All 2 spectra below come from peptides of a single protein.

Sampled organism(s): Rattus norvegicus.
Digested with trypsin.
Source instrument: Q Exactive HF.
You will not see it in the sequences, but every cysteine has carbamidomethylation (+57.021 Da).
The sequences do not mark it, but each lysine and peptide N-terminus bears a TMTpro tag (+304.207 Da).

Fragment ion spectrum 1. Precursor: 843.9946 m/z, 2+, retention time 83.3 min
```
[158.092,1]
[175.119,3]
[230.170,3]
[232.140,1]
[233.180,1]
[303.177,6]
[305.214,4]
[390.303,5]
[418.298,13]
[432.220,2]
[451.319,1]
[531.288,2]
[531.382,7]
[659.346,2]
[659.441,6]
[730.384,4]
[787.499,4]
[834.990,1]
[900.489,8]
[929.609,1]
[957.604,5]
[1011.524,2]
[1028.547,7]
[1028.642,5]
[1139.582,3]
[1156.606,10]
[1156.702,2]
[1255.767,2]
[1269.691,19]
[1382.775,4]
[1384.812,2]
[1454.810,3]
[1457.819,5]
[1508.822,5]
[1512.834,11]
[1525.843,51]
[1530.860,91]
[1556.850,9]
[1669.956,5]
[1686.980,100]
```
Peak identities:
158.092,y1-NH3
175.119,y1
232.140,y2
303.177,y3
305.214,intact tag
390.303,a1
418.298,b1
432.220,y4
531.288,y5
531.382,b2
659.346,y6
659.441,b3
730.384,y7
787.499,b4
834.990,precursor-H2O++
900.489,y9
929.609,a6
957.604,b6
1011.524,y10-NH3
1028.547,y10
1028.642,b7
1139.582,y11-NH3
1156.606,y11
1156.702,b8
1255.767,b9
1269.691,y12
1384.812,b10
1686.980,precursor
Rank 1: LLQQGLAQVEAGR
Assignment confidence: 0.99

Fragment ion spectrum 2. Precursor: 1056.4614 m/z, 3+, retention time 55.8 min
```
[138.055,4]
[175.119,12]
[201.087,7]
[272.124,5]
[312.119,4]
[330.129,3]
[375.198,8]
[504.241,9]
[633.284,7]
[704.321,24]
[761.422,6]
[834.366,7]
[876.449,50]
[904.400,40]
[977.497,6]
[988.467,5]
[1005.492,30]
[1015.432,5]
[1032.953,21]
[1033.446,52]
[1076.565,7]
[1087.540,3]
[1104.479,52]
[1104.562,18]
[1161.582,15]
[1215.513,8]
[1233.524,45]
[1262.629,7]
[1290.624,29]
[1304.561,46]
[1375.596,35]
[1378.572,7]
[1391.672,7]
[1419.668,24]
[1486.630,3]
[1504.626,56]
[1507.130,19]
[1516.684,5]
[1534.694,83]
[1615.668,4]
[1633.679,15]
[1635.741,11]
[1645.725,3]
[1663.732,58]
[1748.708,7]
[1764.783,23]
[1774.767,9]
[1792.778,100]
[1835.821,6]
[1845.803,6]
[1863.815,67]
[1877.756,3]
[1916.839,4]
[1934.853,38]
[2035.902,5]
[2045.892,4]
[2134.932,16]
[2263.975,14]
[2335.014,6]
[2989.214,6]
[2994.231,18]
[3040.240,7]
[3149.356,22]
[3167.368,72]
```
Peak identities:
175.119,y1
201.087,internal EA
272.124,internal EAA
312.119,internal EEA-H2O
330.129,internal EEA
375.198,y3
504.241,y4
633.284,y5
704.321,y6
761.422,b5
876.449,b6
904.400,y8
977.497,a7
988.467,b7-NH3
1005.492,b7
1015.432,y9-H2O
1033.446,y9
1076.565,a8
1087.540,b8-NH3
1104.479,y10
1104.562,b8
1161.582,b9
1215.513,y11-H2O
1233.524,y11
1262.629,a10
1290.624,b10
1304.561,y12
1375.596,y13
1391.672,a11
1419.668,b11
1486.630,y14-H2O
1504.626,y14
1516.684,b12-H2O
1534.694,b12
1615.668,y15-H2O
1633.679,y15
1635.741,a13
1645.725,b13-H2O
1663.732,b13
1748.708,y16
1764.783,a14
1774.767,b14-H2O
1792.778,b14
1835.821,a15
1845.803,b15-H2O
1863.815,b15
1877.756,y17
1916.839,b16-H2O
1934.853,b16
2045.892,b17-H2O
2134.932,b18
2263.975,b19
2335.014,b20
3167.368,precursor
Rank 1: RGGGEDEVGEEDEEAAEAEAEAEEAER
Assignment confidence: 0.99

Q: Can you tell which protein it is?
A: Neurosecretory protein VGF (Vgf, P20156).

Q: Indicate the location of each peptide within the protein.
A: LLQQGLAQVEAGR (299-311), RGGGEDEVGEEDEEAAEAEAEAEEAER (374-400).

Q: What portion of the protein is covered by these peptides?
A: Coverage 6% (40/617 residues).